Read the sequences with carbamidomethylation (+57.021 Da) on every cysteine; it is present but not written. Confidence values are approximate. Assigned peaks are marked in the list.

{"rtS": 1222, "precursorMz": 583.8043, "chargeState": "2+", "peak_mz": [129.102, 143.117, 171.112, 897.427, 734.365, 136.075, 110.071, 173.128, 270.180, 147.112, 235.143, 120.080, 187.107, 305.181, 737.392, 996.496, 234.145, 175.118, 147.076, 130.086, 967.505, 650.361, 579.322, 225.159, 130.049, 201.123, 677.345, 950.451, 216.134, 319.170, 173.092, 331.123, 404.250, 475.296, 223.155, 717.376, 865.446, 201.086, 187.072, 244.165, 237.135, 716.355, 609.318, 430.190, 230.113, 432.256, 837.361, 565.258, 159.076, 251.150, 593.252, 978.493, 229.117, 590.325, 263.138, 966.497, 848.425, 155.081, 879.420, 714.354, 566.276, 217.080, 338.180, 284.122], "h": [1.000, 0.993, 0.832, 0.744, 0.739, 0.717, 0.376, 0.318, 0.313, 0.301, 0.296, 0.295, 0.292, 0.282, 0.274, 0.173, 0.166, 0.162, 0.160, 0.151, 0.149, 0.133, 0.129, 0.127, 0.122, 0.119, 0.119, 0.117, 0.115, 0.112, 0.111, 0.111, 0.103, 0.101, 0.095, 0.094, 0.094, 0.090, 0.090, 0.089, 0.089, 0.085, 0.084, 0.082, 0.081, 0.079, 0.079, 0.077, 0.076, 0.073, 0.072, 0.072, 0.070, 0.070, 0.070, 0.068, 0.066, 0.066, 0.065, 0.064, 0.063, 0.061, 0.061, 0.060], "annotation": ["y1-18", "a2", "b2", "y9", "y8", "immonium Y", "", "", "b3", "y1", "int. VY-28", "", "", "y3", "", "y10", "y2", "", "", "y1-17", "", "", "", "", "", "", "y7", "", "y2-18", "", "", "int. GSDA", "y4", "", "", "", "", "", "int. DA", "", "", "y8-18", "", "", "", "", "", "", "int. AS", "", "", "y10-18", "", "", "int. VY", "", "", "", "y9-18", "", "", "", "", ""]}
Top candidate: GIVYGSDAVASK (confidence 0.99)
Modifications: none
Formula: C51H83N13O18
Bonds covered: 8 of 11
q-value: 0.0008
Observed mass: 1165.594 Da
Specificity: one end was not made by the enzyme

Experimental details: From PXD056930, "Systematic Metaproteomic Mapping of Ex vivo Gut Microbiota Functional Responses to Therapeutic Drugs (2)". Digestion enzyme: trypsin. Spectra were acquired by HCD fragmentation; the instrument was Orbitrap Exploris 480.